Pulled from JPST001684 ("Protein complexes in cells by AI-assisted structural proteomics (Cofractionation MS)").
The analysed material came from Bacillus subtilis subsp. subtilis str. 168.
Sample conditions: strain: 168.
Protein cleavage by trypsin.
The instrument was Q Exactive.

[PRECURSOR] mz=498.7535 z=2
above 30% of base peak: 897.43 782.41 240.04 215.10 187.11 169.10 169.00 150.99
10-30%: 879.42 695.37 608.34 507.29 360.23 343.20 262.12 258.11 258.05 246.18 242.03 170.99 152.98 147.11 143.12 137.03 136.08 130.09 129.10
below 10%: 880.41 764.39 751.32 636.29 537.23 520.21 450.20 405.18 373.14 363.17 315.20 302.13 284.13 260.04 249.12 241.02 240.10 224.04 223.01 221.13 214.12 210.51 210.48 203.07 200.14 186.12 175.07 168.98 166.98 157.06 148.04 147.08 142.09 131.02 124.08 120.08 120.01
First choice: VDSSTFNVK
Probability correct: 0.99
Modifications: none
Molecular formula: C43H69N11O16
Calculated mass: 995.4924 Da
Bonds covered: 8 of 8
Peak annotations: 187.11: a2; 215.10: b2; 782.41: y7; 897.43: y8; 608.34: y5; 360.23: y3; 129.10: y1-H2O; 147.11: y1; 507.29: y4; 695.37: y6; 343.20: y3-NH3; 262.12: int(FN); 879.42: y8-H2O; 246.18: y2; 130.09: y1-NH3; 363.17: int(TFN); 120.08: imm F; 186.12: int(NV-CO); 175.07: int(SS); 880.41: y8-NH3; 203.07: int(DS); 157.06: int(SS-H2O); 751.32: b7; 147.08: int(SS-CO); 249.12: int(TF); 450.20: int(STFN); 221.13: int(TF-CO); 214.12: int(NV); 284.13: b3-H2O; 302.13: b3; 764.39: y7-H2O